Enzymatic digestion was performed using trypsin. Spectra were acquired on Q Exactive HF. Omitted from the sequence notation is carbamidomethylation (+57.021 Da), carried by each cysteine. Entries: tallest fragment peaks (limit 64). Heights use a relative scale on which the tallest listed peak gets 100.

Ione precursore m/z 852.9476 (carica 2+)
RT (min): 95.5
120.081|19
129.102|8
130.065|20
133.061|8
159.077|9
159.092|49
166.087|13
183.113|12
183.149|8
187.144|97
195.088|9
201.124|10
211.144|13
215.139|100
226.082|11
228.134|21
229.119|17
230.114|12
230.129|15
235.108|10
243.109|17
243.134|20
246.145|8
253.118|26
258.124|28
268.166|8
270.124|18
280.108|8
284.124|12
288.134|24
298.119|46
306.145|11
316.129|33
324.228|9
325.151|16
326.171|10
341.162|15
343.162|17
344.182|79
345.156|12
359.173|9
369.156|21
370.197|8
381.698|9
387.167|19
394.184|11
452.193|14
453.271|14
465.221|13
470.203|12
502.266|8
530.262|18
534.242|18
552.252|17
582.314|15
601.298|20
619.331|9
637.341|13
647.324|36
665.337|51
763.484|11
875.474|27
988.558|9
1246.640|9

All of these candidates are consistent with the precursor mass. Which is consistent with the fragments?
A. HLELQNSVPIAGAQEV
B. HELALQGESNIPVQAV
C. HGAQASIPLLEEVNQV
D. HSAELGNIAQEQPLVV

Answer: C, HGAQASIPLLEEVNQV.

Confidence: almost certain
Labelled peaks: 665.34 [b7]; 647.32 [b7-H2O]; 875.47 [b9]; 228.13 [y2-H2O]; 534.24 [b6-H2O]; 343.16 [y3-NH3]; 552.25 [b6]; 229.12 [y2-NH3]; 465.22 [b5]; 637.34 [a7]; 394.18 [b4]; 988.56 [b10]; 195.09 [b2]; 1246.64 [b12]; 381.70 [b8^2]; 246.15 [y2]